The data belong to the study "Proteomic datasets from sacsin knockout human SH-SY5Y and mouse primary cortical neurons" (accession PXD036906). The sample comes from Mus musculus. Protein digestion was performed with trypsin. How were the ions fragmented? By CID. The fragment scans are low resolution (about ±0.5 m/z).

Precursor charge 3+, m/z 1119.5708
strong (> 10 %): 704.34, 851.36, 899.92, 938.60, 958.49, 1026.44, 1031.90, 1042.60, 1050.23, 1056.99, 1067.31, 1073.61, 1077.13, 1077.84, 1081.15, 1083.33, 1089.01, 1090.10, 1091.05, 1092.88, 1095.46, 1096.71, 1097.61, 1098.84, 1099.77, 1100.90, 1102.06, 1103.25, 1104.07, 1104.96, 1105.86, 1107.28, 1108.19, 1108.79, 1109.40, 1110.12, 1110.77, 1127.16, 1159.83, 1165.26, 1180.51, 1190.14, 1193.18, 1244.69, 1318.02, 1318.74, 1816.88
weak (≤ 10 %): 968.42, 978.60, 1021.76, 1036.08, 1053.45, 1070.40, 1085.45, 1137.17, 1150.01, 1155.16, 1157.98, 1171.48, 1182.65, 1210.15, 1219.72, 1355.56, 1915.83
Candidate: (tmt)-QQDLNIMVLASSSTVVMQDESFPAC(cam)K(tmt) (prob. 90%)
Mods: a TMT 6/10/11-plex tag on the N-terminus, carbamidomethylation on C25 and a TMT 6/10/11-plex tag on K26
Elemental formula: C138[13C]8H240N34[15N]2O47S3
Mass error: +1.1 ppm
Explained intensity: 11%
Backbone bonds with an ion: 8 of 25
Protein: Microtubule-associated protein 1B (Map1b, P14873)
Position in protein: 2436-2461
Measured neutral mass: 3355.691 Da
Stretches of unproven order: Q1-V8, L9-A10, S11-V15, V16-Q18, P23-K26
Peak annotations: 704.34 = y4 | 851.36 = y5 | 938.60 = y6 | 1067.31 = y7 | 1182.65 = y8 | 1171.48 = b8 | 1355.56 = b10 | 1816.88 = b15 | 1210.15 = b20^2 | 1244.69 = b21-H2O^2